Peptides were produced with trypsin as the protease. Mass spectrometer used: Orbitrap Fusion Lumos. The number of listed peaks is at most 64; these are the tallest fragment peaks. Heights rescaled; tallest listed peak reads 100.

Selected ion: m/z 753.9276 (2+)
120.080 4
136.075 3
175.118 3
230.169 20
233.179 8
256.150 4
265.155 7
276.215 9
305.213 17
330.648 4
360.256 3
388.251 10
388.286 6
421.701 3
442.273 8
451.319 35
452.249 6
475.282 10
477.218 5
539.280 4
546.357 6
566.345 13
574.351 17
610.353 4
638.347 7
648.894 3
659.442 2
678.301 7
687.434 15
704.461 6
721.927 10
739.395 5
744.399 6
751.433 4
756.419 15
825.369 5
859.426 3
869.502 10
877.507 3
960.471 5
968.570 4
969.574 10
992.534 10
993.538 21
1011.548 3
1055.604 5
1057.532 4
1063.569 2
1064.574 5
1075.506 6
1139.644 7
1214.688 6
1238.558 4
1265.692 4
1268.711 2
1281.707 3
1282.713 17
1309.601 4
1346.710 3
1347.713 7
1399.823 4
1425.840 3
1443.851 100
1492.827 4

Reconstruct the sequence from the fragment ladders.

The neutral mass calculated from the precursor m/z 753.9276 and charge 2+ is 1505.841 Da.

From the C-terminus, the y series, with water plus one proton (19.018) as its origin:
y1 451.319: +432.301 = K(+304.21)
y2 566.345: +115.026 = D
y3 756.419: +190.074 = W(+3.99)
y4 869.502: +113.083 = L/I
y5 968.570: +99.068 = V
y6 1055.604: +87.034 = S
Mass difference, last y ion to MH+: 451.24 = M(+15.99) with the terminal +304.21

Series: b; read from: N-terminus; start: a proton (1.007):
b1 452.249: +451.242 = M(+15.99) with the terminal +304.21
b2 539.280: +87.031 = S
b3 638.347: +99.067 = V
b4 751.433: +113.086 = L/I
Step from the final b ion to the whole peptide (MH+ - H2O): 737.40 = unidentified residues

Record: peptide (tmtpro)-M(ox)SVIW(kyn)DK(tmtpro), matched; mass 1505.841 Da, calculated. Caveat: nothing in these steps tells L from I.

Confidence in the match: probable, 90%
Fragment matches: 451.319 [y1], 305.213 [cleaved tag], 574.351 [b3-CH4SO], 687.434 [b4-CH4SO], 756.419 [y3], 566.345 [y2], 475.282 [b2-CH4SO], 721.927 [prec-CH4SO++], 869.502 [y4], 992.534 [b6-CH4SO], 638.347 [b3], 452.249 [b1], 739.395 [y3-NH3], 1055.604 [y6], 751.433 [b4], 539.280 [b2], 968.570 [y5], 610.353 [a3], 877.507 [b5-CH4SO]